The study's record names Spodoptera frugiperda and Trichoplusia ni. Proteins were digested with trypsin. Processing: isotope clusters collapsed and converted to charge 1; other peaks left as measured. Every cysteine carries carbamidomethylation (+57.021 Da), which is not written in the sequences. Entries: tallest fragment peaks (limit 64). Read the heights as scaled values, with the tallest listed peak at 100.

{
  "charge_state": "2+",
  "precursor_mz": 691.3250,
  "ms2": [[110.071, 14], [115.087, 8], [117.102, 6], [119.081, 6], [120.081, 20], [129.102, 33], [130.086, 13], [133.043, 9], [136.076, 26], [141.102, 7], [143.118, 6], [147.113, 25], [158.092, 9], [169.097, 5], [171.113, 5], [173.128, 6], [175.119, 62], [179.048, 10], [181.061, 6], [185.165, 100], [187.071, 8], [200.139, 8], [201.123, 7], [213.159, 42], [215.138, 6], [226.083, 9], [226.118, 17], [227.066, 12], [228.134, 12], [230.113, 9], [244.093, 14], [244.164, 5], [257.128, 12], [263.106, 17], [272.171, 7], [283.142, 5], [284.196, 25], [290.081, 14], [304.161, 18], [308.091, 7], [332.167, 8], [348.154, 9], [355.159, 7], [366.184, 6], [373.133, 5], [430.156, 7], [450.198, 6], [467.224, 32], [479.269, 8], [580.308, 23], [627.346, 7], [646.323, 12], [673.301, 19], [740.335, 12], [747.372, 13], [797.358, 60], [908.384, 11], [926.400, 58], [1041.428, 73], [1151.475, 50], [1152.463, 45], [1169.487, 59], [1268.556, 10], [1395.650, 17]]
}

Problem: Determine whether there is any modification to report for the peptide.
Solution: The answer is no.

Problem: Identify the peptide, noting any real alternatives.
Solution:
- IVQDEGCLYER: 99%

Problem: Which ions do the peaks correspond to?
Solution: 185.165 [a2], 1041.428 [y8], 175.119 [y1], 797.358 [y6], 1169.487 [y9], 926.400 [y7], 1151.475 [y9-H2O], 1152.463 [y9-NH3], 213.159 [b2], 467.224 [y3], 136.076 [immonium Y], 580.308 [y4], 304.161 [y2], 244.093 [QD internal], 228.134 [VQ internal], 740.335 [y5], 908.384 [y7-H2O], 1268.556 [y10], 158.092 [y1-NH3], 133.043 [immonium C(cam)], 200.139 [VQ-CO internal], 187.071 [EG internal], 430.156 [QDEG internal], 450.198 [y3-NH3], 373.133 [QDE internal]

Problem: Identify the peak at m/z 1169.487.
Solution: For m/z 1169.487, the assignment is y9: the last 9 residues (QDEGCLYER), charge 1+.

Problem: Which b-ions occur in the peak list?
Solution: b2.

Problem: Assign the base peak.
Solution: The ion a2 accounts for m/z 185.165: the first 2 residues (IV), charge 1+, minus CO.